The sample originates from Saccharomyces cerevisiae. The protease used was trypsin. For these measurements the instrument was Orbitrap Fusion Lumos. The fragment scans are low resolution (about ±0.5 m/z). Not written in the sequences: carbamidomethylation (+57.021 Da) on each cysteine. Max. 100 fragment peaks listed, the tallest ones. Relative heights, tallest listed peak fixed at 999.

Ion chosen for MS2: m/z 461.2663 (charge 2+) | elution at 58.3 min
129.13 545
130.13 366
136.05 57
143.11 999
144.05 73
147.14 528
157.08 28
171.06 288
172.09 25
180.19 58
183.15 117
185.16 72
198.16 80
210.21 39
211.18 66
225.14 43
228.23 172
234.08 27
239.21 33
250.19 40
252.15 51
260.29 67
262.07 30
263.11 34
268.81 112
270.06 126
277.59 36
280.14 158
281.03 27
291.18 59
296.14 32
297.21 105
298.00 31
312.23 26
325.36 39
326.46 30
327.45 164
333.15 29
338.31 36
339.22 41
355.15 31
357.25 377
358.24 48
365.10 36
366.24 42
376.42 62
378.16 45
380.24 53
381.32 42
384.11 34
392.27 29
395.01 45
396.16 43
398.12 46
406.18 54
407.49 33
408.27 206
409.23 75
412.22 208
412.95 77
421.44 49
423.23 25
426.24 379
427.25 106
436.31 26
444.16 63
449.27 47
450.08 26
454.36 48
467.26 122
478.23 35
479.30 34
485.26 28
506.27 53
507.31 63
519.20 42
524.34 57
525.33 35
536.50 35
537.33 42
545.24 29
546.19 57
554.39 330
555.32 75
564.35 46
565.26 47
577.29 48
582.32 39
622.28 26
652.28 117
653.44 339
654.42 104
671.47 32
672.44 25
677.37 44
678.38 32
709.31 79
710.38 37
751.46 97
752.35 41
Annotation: y1-18 at 129.13 | a2 at 143.11 | y1 at 147.14 | b2 at 171.06 | b3-18 at 252.15 | b3 at 270.06 | y6-98(2+) at 327.45 | y3 at 357.25 | y3 13C at 358.24 | b4-18 at 380.24 | precursor-98(2+) at 412.22 | y4-98 at 426.24 | y4-98 13C at 427.25 | b5-98 at 467.26 | y5-98 at 554.39 | y5-98 13C at 555.32 | b6-98 at 564.35 | b5 at 565.26 | y5 at 652.28 | y6-98 at 653.44 | y6-98 13C at 654.42 | b7-98 at 677.37 | y6 at 751.46 | y6 13C at 752.35
Candidates:
1. GLVKS[+79.9663]PIK, confident, 99%
Monoisotopic mass: 920.5096 Da
Precursor mass error: +9.1 ppm
Matched intensity: 56%
Cleavages seen: 4 of 7
Precursor neutral mass: 920.518 Da